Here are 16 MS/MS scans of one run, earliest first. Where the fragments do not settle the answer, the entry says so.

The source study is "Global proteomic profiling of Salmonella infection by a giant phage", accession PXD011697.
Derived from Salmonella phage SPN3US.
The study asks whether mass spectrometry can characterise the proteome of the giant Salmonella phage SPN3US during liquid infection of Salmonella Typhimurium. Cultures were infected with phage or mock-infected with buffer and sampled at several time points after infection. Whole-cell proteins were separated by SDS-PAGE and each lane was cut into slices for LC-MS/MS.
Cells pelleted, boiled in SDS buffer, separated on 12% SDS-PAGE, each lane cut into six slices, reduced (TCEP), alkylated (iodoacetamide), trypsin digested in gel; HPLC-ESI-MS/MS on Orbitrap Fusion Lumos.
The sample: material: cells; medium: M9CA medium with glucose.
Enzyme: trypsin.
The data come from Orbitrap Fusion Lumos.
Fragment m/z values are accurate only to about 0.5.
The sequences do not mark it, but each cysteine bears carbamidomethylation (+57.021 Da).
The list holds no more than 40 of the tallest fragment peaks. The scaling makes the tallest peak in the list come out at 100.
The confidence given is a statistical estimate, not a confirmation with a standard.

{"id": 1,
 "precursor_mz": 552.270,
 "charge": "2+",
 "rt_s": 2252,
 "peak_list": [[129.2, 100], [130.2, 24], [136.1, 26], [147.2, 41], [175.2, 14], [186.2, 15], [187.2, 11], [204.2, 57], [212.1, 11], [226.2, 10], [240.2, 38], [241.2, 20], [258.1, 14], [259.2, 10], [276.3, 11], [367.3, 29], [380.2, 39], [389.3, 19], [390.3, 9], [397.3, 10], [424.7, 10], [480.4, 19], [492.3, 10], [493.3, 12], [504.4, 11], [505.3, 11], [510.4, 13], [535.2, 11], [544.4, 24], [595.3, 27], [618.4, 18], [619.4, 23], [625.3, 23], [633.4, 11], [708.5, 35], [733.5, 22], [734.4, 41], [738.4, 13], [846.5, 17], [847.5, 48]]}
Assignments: 175.2: y1 +R, 276.3: y2 +T, 389.3: y3 +L, 504.4: y4 +D, 618.4: y5 +N, 733.5: y6 +D, 367.3: y6(2+), 846.5: y7 +L, 258.1: b2 +EQ, 240.2: b2-18
Best hit: EQLDNDLTR
Assignment confidence: 99%
Modifications: none
Monoisotopic mass: 1102.5255 Da
Bonds covered: 7 of 8

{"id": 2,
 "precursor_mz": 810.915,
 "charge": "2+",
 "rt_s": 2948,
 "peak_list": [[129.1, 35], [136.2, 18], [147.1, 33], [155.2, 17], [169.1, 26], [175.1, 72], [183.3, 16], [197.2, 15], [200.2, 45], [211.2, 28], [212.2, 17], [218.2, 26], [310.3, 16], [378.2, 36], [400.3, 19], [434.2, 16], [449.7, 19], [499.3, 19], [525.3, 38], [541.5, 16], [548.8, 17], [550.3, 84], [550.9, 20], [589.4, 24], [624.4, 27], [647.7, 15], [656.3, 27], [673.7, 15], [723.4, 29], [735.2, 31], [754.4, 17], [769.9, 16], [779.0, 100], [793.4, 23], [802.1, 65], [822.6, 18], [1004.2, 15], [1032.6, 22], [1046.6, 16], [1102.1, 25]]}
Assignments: 147.1: y1 +K, 218.2: y2 +A, 378.2: y3 +C, 525.3: y4 +F, 624.4: y5 +V, 723.4: y6 +V, 822.6: y7 +V, 1046.6: y9 +SH, 673.7: y12(2+) +LDA, 400.3: b7(2+), 449.7: b8(2+) +V, 499.3: b9(2+) +V, 548.8: b10(2+) +V, 129.1: y1-18, 200.2: y2-18, 550.3: y10-18(2+), 802.1: prec-18(2+)
Best hit: KM[Oxidation]LDASHVVVFCAK
Assignment confidence: 99%
Modifications: oxidation on M2
Monoisotopic mass: 1619.8164 Da
Bonds covered: 9 of 13

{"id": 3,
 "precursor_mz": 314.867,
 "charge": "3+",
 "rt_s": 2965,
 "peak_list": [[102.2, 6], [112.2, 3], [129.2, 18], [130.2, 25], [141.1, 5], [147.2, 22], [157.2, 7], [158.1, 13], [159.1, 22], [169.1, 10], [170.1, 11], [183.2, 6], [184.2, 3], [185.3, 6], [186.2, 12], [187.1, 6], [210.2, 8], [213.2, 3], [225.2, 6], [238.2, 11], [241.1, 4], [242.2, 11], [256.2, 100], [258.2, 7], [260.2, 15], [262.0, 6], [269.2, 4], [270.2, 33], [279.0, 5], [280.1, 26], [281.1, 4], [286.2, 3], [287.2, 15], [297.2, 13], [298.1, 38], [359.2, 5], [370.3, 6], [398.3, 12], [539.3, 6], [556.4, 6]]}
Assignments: 147.2: y1 +K, 260.2: y2 +L, 359.2: y3 +V, 270.2: b2 +RL, 398.3: b3 +Q, 130.2: y1-17, 370.3: a3, 129.2: a1 or y1-18, 242.2: a2 or y2-18, 159.1: imm. W
Best hit: RLQWVLK
Assignment confidence: 90%
Modifications: none
Monoisotopic mass: 941.5811 Da
Bonds covered: 5 of 6

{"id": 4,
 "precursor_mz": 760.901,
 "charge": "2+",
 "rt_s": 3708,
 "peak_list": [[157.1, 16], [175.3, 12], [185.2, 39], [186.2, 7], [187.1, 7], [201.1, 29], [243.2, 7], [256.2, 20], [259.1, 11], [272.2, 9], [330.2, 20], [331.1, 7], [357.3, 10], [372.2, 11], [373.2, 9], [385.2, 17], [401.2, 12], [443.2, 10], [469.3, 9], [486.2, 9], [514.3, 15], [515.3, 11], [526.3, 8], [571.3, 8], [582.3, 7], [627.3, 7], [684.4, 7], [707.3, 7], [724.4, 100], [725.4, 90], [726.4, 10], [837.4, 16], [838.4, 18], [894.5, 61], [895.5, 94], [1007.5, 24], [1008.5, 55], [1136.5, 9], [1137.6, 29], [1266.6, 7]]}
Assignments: 175.3: y1 +R, 526.3: y4 +STY, 724.4: y6 +PT, 837.4: y7 +L, 894.5: y8 +G, 1007.5: y9 +L, 1136.5: y10 +E, 185.2: b2 +LA, 256.2: b3 +A, 385.2: b4 +E, 514.3: b5 +E, 684.4: b7 +LG, 707.3: y6-17, 357.3: a4, 486.2: a5, 157.1: a2 or y1-18
Best hit: LAAEELGLPTSTYR
Assignment confidence: 99%
Modifications: none
Monoisotopic mass: 1519.7882 Da
Bonds covered: 9 of 13

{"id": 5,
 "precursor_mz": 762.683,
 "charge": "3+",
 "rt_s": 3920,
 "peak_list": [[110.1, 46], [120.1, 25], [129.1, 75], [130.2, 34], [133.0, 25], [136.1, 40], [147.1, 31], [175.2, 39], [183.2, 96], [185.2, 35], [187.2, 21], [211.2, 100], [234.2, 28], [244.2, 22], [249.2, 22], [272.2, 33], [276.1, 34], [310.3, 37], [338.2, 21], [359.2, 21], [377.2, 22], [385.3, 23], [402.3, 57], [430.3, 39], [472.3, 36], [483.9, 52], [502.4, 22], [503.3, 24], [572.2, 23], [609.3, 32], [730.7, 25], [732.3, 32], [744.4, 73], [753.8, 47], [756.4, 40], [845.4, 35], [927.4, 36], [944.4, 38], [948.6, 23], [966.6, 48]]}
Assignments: 147.1: y1 +K, 385.3: y3 +HT, 472.3: y4 +S, 609.3: y5 +H, 756.4: y6 +F, 966.6: y8 +PL, 483.9: y8(2+), 272.2: b3 +DGV, 572.2: b5 +YH, 732.3: b6 +C, 845.4: b7 +L, 944.4: b8 +V, 129.1: y1-18, 948.6: y8-18, 244.2: a3, 110.1: imm. H, 120.1: imm. F, 136.1: imm. Y
Best hit: DGVYHCLVCDTPLFHSHTK
Assignment confidence: 99%
Modifications: only the fixed ones
Monoisotopic mass: 2285.0358 Da
Bonds covered: 11 of 18

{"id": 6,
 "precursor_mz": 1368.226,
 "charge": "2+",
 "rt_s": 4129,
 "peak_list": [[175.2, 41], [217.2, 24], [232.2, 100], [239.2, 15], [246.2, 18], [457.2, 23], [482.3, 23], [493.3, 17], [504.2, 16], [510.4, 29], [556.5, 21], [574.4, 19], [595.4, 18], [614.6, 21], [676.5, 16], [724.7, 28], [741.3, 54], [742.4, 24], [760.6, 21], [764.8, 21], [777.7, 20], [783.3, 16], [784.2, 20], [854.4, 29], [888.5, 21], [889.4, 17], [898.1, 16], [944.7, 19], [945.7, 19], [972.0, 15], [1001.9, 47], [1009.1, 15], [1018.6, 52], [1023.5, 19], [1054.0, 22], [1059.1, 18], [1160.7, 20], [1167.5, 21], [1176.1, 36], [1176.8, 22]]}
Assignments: 175.2: y1 +R, 232.2: y2 +G, 741.3: y7, 854.4: y8 +I, 760.6: y14(2+), 1001.9: y18(2+), 1176.1: y21(2+) +QGY, 1018.6: b9, 742.4: y7 M+1
Best hit: AIAEQGYREPTPIQQQAIPAVLEGR
Assignment confidence: 90%
Modifications: none
Monoisotopic mass: 2734.4402 Da
Bonds covered: 8 of 24

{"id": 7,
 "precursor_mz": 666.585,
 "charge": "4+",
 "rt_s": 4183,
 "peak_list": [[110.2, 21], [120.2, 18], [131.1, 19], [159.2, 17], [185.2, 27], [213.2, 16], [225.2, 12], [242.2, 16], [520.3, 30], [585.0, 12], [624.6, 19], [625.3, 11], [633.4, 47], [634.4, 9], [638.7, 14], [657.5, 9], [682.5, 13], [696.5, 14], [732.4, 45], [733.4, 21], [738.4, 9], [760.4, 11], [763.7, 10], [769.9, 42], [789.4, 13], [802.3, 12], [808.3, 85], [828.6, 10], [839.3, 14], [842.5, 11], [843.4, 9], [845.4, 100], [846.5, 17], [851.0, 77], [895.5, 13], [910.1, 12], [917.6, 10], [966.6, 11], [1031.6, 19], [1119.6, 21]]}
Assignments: 520.3: y5, 732.4: y7 +VL, 845.4: y8 +L, 1031.6: y9 +W, 828.6: y14(2+), 769.9: y20(3+), 851.0: y22(3+) +QD, 242.2: b2 +IQ, 910.1: b15(2+), 966.6: b16(2+) +L, 225.2: b2-17, 1119.6: b10-17, 585.0: y10(2+) or y15-18(3+), 633.4: y6 or b11(2+), 110.2: imm. H, 159.2: imm. W, 733.4: y7 M+1, 846.5: y8 M+1
Best hit: IQDLRPVADQEDDHWLVLSNSGR
Assignment confidence: 90%
Modifications: none
Monoisotopic mass: 2662.3099 Da
Bonds covered: 8 of 22

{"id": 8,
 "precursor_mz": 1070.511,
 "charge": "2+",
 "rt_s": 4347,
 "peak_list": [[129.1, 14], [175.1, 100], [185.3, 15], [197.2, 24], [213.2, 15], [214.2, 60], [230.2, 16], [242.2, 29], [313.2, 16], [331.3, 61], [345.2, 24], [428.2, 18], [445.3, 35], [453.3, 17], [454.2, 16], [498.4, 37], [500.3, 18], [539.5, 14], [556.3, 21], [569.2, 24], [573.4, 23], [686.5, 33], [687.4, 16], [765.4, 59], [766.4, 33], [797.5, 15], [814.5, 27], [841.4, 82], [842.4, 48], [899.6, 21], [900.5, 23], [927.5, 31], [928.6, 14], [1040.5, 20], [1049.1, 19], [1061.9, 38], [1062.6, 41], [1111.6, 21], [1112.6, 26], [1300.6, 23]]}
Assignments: 175.1: y1 +R, 765.4: y6, 213.2: b2 +VL, 498.4: b4 +ER, 841.4: b7 +PMD, 500.3: y4-17, 185.3: a2, 1061.9: prec-18(2+), 766.4: y6 M+1, 842.4: b7 M+1
Best hit: VLERPMDFTGNDTFNLDR
Assignment confidence: 90%
Modifications: none
Monoisotopic mass: 2139.0055 Da
Bonds covered: 5 of 17

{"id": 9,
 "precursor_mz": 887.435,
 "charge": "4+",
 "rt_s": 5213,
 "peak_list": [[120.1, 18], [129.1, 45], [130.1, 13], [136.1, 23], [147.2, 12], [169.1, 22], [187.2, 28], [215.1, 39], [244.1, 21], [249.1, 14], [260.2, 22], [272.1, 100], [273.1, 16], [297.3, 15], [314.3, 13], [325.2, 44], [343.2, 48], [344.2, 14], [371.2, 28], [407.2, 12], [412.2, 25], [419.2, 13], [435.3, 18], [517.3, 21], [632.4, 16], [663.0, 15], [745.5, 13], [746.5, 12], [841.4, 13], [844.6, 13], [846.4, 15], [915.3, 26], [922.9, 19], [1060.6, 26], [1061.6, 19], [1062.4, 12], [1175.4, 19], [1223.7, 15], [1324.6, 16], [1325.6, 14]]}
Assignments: 147.2: y1 +K, 260.2: y2 +L, 517.3: y4 +KE, 632.4: y5 +D, 745.5: y6 +L, 844.6: y7 +V, 1060.6: y9 +SE, 1223.7: y10 +Y, 1324.6: y11 +T, 663.0: y11(2+), 841.4: y14(2+) +DQL, 215.1: b2 +VD, 272.1: b3 +G, 371.2: b4 +V, 129.1: y1-18, 187.2: a2, 244.1: a3, 343.2: a4, 120.1: imm. F, 136.1: imm. Y, 1061.6: y9 M+1, 1325.6: y11 M+1
Best hit: VDGVFTADPAKDPSATMYDQLTYSEVLDKELK
Assignment confidence: 99%
Modifications: none
Monoisotopic mass: 3545.7123 Da
Bonds covered: 13 of 31

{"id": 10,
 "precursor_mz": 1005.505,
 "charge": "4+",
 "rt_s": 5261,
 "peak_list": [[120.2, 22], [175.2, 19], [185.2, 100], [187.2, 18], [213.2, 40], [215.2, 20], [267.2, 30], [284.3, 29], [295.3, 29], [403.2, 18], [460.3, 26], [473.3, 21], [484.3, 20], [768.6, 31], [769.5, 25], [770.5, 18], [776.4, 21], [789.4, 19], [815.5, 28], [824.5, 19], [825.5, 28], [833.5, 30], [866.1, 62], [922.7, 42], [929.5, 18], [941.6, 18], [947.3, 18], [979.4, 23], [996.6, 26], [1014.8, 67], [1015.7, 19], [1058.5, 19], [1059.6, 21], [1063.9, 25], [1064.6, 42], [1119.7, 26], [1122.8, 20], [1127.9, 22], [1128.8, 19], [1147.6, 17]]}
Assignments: 284.3: y2 +HK, 484.3: y4 +AE, 768.6: y6 +HF, 825.5: y7 +G, 815.5: y14(2+), 866.1: y15(2+) +T, 922.7: y16(2+) +L, 1014.8: y18(2+) +AL, 213.2: b2 +IV, 215.2: b4(2+) +SE, 789.4: b7 +FGR, 833.5: b16(2+), 947.3: b18(2+) +VQ, 996.6: b19(2+) +V, 267.2: y2-17, 185.2: a2, 979.4: y17(2+) or b28-18(3+), 120.2: imm. F
Best hit: IVSEFGRDANDTGSTDVQVALLTAQINHLQGHFAEHK
Assignment confidence: 90%
Modifications: none
Monoisotopic mass: 4017.9933 Da
Bonds covered: 13 of 36

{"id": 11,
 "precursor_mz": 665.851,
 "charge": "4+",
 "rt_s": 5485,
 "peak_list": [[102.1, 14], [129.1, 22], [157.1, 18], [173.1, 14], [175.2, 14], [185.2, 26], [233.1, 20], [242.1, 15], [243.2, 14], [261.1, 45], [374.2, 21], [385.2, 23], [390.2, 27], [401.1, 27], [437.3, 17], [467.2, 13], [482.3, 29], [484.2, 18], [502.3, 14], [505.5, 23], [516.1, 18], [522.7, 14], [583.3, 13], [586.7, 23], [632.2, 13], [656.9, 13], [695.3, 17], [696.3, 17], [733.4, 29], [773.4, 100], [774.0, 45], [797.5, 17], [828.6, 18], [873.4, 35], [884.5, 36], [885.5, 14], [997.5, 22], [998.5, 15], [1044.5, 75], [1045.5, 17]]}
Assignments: 175.2: y1 +R, 1044.5: y10, 522.7: y10(2+), 586.7: y11(2+) +K, 773.4: y14(2+) +PYI, 516.1: y14(3+), 185.2: b2 +LA, 385.2: b4 +AE, 484.2: b5 +V, 873.4: b8 +LEM[Oxidation], 157.1: a2 or y1-18, 1045.5: y10 M+1
Best hit: LAAEVLEM[Oxidation]IEPYIKPGVTTGELDR
Assignment confidence: 90%
Modifications: oxidation on M8
Monoisotopic mass: 2659.3779 Da
Bonds covered: 8 of 23

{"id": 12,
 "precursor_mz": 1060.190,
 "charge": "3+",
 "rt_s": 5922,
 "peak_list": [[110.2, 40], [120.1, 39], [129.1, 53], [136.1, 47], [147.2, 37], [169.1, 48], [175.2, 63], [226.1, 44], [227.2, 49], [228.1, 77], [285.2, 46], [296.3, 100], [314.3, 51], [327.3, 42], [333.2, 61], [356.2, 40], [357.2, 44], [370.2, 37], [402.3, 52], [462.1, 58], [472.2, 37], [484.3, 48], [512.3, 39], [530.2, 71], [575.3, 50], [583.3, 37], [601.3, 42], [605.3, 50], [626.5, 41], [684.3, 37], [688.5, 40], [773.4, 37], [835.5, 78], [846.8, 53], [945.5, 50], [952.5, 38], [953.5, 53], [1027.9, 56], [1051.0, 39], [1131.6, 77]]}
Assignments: 175.2: y1 +R, 333.2: y3 +SA, 462.1: y4 +E, 688.5: y6 +LL, 945.5: y8 +EQ, 1131.6: y10 +AD, 835.5: b7, 228.1: y2-18, 575.3: y5 or b5, 120.1: imm. F
Best hit: TETKDFLPGM[Oxidation]LDATAGGVVQADEQLLESAR
Assignment confidence: 90%
Modifications: oxidation on M10
Monoisotopic mass: 3177.5500 Da
Bonds covered: 7 of 29

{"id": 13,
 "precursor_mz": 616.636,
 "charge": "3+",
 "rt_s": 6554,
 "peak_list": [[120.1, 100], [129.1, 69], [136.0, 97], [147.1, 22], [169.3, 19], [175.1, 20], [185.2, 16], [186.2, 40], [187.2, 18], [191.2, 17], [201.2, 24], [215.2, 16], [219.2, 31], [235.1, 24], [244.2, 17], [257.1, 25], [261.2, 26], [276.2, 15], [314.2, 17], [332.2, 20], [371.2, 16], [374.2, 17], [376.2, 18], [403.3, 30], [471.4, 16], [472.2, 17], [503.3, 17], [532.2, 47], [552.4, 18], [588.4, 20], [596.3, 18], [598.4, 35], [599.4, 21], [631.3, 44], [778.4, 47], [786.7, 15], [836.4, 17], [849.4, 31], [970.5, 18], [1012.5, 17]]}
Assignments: 147.1: y1 +K, 261.2: y2 +N, 332.2: y3 +A, 403.3: y4 +A, 532.2: y5 +E, 631.3: y6 +V, 778.4: y7 +F, 849.4: y8 +A, 1012.5: y9 +Y, 186.2: b2 +GQ, 257.1: b3 +A, 836.4: b8, 129.1: y1-18, 244.2: y2-17, 314.2: y3-18, 376.2: a4, 120.1: imm. F, 136.0: imm. Y
Best hit: GQAFLDGFYAFVEAANK
Assignment confidence: 99%
Modifications: none
Monoisotopic mass: 1846.8890 Da
Bonds covered: 11 of 16

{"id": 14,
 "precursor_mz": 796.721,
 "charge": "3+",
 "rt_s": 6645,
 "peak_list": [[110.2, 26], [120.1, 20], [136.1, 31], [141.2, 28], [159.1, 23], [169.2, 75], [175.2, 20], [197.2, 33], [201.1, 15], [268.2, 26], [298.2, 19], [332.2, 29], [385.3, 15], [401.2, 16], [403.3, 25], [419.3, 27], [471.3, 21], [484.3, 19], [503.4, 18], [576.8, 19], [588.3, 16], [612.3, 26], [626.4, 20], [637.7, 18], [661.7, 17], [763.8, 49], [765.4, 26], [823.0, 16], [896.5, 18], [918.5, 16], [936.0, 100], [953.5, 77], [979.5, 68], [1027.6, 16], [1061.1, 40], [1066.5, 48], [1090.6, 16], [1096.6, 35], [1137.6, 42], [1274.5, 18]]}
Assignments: 175.2: y1 +R, 503.4: y4 +TLN, 765.4: y6 +MM, 896.5: y7 +M, 953.5: y8 +G, 1066.5: y9 +I, 1137.6: y10 +A, 1274.5: y11 +H, 637.7: y11(2+), 823.0: y15(2+), 936.0: y17(2+) +PE, 979.5: y18(2+) +S, 1061.1: y19(2+) +Y, 1096.6: y20(2+) +A, 763.8: y21(3+) +P, 197.2: b2 +VP, 268.2: b3 +A, 626.4: b12(2+), 661.7: b13(2+) +A, 385.3: y3-17, 169.2: a2, 403.3: a4, 110.2: imm. H, 136.1: imm. Y
Best hit: VPAYSPEAVAEHAIGMMMTLNR
Assignment confidence: 99%
Modifications: none
Monoisotopic mass: 2387.1436 Da
Bonds covered: 14 of 21

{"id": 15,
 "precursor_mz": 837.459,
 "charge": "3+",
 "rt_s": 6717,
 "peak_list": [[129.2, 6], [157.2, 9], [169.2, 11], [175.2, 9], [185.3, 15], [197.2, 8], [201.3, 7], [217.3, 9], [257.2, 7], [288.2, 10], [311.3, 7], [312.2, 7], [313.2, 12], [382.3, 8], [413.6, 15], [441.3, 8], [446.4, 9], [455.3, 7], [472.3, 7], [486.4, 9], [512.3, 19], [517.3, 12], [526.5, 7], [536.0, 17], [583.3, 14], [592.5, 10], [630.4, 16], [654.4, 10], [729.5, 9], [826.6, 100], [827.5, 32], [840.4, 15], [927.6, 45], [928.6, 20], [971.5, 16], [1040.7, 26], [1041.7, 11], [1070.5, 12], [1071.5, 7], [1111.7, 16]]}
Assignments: 175.2: y1 +R, 288.2: y2 +L, 446.4: y4 +AS, 517.3: y5 +A, 630.4: y6 +L, 729.5: y7 +V, 826.6: y8 +P, 927.6: y9 +T, 1040.7: y10 +L, 1111.7: y11 +A, 185.3: b2 +AL, 313.2: b3 +Q, 441.3: b4 +Q, 512.3: b5 +A, 583.3: b6 +A, 654.4: b7 +A, 840.4: b9 +GE, 971.5: b10 +M, 486.4: b10(2+), 1070.5: b11 +V, 536.0: b11(2+), 592.5: b12(2+) +L, 455.3: y9-18(2+), 157.2: a2 or y1-18, 827.5: y8 M+1, 928.6: y9 M+1, 1041.7: y10 M+1, 1071.5: b11 M+1
Best hit: ALQQAAAGEMVLSEALTPVLAASLR
Assignment confidence: 99%
Modifications: none
Monoisotopic mass: 2509.3574 Da
Bonds covered: 20 of 24

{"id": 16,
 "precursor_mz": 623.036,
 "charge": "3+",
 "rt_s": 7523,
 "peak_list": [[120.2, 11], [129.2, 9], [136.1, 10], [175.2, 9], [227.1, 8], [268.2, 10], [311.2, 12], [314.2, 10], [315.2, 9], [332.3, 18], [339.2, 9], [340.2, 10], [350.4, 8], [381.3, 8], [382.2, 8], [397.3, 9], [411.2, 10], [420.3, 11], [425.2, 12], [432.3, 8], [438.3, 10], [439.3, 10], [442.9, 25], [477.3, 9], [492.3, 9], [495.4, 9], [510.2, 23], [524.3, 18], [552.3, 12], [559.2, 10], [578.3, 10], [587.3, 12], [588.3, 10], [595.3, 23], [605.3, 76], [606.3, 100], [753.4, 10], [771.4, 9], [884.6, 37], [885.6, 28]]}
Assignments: 432.3: y4, 884.6: y8, 442.9: y8(2+), 771.4: b8, 492.3: b10(2+) +VL, 605.3: b12(2+) +PE, 129.2: y1-18, 314.2: y3-17, 753.4: b8-18
Best hit: MTSLPVAAVLPELLTALK
Assignment confidence: 60%